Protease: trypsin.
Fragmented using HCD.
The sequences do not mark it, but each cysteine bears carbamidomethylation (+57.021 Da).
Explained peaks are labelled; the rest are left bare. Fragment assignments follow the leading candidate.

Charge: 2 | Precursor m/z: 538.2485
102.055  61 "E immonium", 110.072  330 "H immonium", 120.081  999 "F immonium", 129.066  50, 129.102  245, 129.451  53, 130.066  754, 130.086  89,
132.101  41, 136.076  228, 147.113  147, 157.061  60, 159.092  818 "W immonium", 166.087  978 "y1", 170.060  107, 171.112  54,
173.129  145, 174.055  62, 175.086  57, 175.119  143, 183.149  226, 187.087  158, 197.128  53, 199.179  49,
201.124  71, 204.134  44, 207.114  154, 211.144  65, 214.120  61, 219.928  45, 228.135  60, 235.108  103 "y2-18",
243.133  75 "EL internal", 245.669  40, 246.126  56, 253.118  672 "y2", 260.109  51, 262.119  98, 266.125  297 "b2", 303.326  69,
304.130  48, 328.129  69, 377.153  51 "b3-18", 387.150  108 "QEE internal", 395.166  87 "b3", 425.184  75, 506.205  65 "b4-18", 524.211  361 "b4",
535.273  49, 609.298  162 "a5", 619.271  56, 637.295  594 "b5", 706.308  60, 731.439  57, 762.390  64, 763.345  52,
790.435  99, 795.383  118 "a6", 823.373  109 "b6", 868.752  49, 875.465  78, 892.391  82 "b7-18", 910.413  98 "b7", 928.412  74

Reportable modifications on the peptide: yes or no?
No, there is none to report.

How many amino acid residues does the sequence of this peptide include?
The peptide is 8 residues long.

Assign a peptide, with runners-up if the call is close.
HQEELWSF (secure)

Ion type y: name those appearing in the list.
y1 and y2.

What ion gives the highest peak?
m/z 120.081 is identified as F immonium, representing the immonium ion of phenylalanine.

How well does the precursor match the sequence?
The calculated m/z equals 538.2458; accordingly, the error equals +5.0 ppm.